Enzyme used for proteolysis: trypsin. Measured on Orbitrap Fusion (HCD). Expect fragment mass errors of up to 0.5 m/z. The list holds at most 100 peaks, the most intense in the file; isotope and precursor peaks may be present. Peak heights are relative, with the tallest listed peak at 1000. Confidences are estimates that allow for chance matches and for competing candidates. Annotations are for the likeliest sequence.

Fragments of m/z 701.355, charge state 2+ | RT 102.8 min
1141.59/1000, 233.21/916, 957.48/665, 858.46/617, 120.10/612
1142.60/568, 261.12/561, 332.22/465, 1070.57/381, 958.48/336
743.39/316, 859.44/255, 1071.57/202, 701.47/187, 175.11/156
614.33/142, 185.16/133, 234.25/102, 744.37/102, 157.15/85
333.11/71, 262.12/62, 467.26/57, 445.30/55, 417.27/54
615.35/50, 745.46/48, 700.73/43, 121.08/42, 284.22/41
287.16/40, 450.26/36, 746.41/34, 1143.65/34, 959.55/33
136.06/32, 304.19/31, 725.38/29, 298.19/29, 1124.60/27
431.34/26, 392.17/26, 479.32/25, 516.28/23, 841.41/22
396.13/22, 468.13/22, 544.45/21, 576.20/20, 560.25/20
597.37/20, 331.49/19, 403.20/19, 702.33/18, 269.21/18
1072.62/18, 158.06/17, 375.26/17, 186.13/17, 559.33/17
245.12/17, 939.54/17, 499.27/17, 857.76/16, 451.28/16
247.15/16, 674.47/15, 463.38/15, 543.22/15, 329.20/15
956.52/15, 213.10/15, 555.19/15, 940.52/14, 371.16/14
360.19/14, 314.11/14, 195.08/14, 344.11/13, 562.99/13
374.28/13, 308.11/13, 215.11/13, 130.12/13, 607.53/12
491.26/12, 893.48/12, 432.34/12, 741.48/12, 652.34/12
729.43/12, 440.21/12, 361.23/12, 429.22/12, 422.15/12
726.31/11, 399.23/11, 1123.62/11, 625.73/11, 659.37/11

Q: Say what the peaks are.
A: 175.11: y1 +R; 467.26: y3 +YE; 614.33: y4 +F; 743.39: y5 +E; 858.46: y6 +D; 957.48: y7 +V; 479.32: y7++; 1070.57: y8 +L; 1141.59: y9 +A; 261.12: b2 +FI; 332.22: b3 +A; 445.30: b4 +L; 544.45: b5 +V; 157.15: y1-H2O; 287.16: y2-NH3; 450.26: y3-NH3; 725.38: y5-H2O; 841.41: y6-NH3; 1124.60: y9-NH3; 233.21: a2; 417.27: a4; 136.06: imm. Y; 468.13: y3 13C; 615.35: y4 13C; 744.37: y5 13C; 859.44: y6 13C; 958.48: y7 13C; 1071.57: y8 13C; 1142.60: y9 13C

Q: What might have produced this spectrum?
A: FIALVDEFYER
Probability: 99%

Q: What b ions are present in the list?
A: b2, b3, b4 and b5.

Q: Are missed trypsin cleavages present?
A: None.

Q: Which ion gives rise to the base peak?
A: The peak at m/z 1141.59 is y9: the last 9 residues (ALVDEFYER), charge 1+.

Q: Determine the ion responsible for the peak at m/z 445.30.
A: You are looking at b4 at m/z 445.30, which corresponds to the first 4 residues (FIAL), charge 1+.